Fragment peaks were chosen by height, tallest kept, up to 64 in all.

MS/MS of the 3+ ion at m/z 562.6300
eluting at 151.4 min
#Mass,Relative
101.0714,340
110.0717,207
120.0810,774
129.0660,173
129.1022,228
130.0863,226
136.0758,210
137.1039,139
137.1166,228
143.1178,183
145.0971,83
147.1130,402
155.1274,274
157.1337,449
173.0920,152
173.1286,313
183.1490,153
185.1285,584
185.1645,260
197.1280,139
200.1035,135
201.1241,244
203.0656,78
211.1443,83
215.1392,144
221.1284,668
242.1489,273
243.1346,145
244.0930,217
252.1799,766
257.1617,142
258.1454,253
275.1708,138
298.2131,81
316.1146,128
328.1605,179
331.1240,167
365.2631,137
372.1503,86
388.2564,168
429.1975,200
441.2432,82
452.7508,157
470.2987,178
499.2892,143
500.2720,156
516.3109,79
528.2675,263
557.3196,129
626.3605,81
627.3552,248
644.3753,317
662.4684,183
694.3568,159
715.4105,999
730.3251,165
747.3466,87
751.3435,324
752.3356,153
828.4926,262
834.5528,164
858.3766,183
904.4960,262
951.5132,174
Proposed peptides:
  LAEDVSDQLAQQLQK	near certain, 99%
PTMs: none | Formula: C71H120N20O27 | Precursor error: +3.0 ppm | Source protein: WD repeat- and FYVE domain-containing protein 4 (WDFY4, Q6ZS81) | Protein positions: 95-109 | Stretches of unproven order: L1-A2, E3-D4, S6-D7
Assigned peaks: y(6) 715.4105, b(2) 185.1285, a(2) 157.1337, y(1) 147.1130, Imm-Q 101.0714, y(5) 644.3753, b(5) 528.2675, y(7) 828.4926, y(2)-NH3 258.1454, y(1)-H2O 129.1022, y(1)-NH3 130.0863, b(4) 429.1975, b(8) 858.3766, internal-AQQ 328.1605, y(3) 388.2564, internal-SDQ 331.1240, b(7) 730.3251, a(5) 500.2720, y(4)-NH3 499.2892, y(2)-H2O 257.1617, y(2) 275.1708, internal-AED 316.1146, internal-QLAQ 441.2432, y(4) 516.3109

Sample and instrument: The material is from Homo sapiens. Recorded for this sample: material: formalin-fixed paraffin-embedded tumor tissue; clinical group: diffuse large B-cell lymphoma; mixed: patient tumor and super-SILAC cell line standard; extract: tryptic peptides, strong anion exchange fractionation. Enzyme used for proteolysis: trypsin. Fragmented using HCD.